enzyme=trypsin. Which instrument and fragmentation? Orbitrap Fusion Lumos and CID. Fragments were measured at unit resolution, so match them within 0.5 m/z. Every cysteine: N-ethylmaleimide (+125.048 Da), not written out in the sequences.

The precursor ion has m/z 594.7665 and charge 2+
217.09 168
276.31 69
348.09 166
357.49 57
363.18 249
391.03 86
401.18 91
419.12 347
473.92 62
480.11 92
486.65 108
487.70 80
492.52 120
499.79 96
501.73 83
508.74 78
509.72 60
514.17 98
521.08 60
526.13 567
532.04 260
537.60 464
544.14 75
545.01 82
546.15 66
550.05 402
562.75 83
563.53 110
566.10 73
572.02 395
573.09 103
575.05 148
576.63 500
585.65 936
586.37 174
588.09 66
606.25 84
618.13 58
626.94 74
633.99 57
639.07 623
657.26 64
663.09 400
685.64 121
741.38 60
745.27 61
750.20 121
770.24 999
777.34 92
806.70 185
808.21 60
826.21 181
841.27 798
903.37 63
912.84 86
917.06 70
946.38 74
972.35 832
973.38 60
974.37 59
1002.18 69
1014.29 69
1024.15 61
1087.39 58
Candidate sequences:
1. TDMAMIYSEK, 0.99
Intensity explained: 62%; Cleavages seen: 7 of 9; Neutral mass: 1187.518 Da; Residues whose order the peaks leave open: S8-K10
Peak assignments: {"217.09": "b2", "348.09": "b3", "363.18": "y3", "391.03": "a4", "401.18": "b4-18", "419.12": "b4", "486.65": "y8^2+", "526.13": "y4", "532.04": "b5-18", "544.14": "y9^2+", "550.05": "b5", "585.65": "precursor-18^2+", "639.07": "y5", "663.09": "b6", "770.24": "y6", "808.21": "b7-18", "826.21": "b7", "841.27": "y7", "972.35": "y8", "973.38": "y8 isotope", "1014.29": "a9", "1024.15": "b9-18", "1087.39": "y9"}